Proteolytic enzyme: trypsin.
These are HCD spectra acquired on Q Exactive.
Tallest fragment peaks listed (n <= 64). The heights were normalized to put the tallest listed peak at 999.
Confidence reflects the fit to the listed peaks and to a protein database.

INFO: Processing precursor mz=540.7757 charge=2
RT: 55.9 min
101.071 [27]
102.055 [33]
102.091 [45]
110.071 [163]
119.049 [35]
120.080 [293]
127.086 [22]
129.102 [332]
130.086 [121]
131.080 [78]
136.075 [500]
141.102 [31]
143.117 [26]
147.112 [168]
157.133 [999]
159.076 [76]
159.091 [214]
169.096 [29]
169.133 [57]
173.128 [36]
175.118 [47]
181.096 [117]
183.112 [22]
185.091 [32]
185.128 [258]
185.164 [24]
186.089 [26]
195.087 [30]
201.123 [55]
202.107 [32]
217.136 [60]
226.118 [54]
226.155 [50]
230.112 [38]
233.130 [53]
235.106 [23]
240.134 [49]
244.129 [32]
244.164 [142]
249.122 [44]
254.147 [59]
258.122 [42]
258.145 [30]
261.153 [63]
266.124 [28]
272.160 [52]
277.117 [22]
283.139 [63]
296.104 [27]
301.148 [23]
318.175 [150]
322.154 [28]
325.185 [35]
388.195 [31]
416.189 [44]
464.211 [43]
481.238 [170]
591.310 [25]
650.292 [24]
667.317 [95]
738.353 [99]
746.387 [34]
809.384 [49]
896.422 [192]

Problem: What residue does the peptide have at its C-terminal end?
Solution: Lysine, i.e. K.

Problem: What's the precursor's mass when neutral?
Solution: M = (m/z − 1.00728) × 2 = 1079.537 Da.

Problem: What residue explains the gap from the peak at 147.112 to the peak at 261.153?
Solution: The spacing comes out at 114.041. That corresponds to asparagine (N), residue mass 114.043.

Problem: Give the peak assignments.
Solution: 147.112 y1+, 261.153 y2+, 318.175 y3+, 481.238 y4+, 667.317 y5+, 738.353 y6+, 809.384 y7+, 896.422 y8+, 185.128 b2+, 272.160 b3+, 129.102 y1-H2O+, 130.086 y1-NH3+, 244.129 y2-NH3+, 301.148 y3-NH3+, 464.211 y4-NH3+, 650.292 y5-NH3+, 254.147 b3-H2O+, 325.185 b4-H2O+, 157.133 a2+, 244.164 a3+, 131.080 int(SA-CO), 159.076 int(SA), 173.128 int(IS-CO), 183.112 int(IS-H2O), 201.123 int(IS), 230.112 int(SAA), 258.122 int(AW), 416.189 int(SAAW), 136.075 imm(Y), 159.091 imm(W)

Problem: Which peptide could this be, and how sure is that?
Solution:
  AISAAWYGNK (prob. 99%)

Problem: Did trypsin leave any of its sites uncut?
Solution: None present.